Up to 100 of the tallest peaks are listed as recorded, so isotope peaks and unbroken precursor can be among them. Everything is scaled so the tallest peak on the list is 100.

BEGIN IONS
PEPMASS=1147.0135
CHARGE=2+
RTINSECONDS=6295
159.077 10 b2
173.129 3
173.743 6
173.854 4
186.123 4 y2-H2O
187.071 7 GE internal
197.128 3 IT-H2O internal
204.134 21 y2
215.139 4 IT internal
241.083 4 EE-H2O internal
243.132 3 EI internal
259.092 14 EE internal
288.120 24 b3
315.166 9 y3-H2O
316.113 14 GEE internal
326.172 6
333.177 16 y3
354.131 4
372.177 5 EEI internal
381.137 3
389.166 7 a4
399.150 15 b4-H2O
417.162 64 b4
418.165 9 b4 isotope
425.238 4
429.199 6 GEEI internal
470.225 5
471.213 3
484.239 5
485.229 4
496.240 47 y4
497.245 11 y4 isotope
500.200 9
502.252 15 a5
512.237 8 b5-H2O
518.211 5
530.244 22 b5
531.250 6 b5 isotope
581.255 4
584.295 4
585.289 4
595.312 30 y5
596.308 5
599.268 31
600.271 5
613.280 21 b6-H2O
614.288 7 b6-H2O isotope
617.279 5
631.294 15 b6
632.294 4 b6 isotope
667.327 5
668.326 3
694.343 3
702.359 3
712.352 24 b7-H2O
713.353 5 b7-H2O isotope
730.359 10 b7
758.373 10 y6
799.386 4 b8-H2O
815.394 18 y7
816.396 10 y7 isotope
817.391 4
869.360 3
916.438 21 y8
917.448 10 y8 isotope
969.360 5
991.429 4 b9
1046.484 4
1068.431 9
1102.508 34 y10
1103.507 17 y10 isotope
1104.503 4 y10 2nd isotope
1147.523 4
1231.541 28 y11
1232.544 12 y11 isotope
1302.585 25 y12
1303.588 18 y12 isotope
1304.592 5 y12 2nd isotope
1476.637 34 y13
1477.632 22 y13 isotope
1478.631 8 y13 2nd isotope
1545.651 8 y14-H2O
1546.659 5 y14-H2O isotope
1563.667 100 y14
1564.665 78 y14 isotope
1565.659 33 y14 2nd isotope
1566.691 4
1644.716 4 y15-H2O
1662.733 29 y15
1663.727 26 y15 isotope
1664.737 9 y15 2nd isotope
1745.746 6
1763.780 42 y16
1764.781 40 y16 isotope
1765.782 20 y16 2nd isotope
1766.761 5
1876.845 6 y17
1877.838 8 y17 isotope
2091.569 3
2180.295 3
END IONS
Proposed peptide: TGEEITVSC[Propionamide]AEGETGYVYEGK [90%]
Elemental formula: C97H149N23O39S
Matched intensity: 86%
Bonds covered: 17 of 20
Protein's organism: Aquifex aeolicus

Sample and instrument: Sampled organism(s): Aquifex aeolicus. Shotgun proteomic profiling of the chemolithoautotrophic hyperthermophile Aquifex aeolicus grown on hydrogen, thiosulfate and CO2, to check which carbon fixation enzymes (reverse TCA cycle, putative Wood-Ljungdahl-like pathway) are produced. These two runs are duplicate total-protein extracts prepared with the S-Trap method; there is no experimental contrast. Sample conditions: strain: VF5; material: cells; medium: SME mineral medium with H2/CO2 and thiosulfate; time: late exponential phase; extract: soluble fraction. Protease used: trypsin. Fragmentation by HCD; spectra measured on Q Exactive.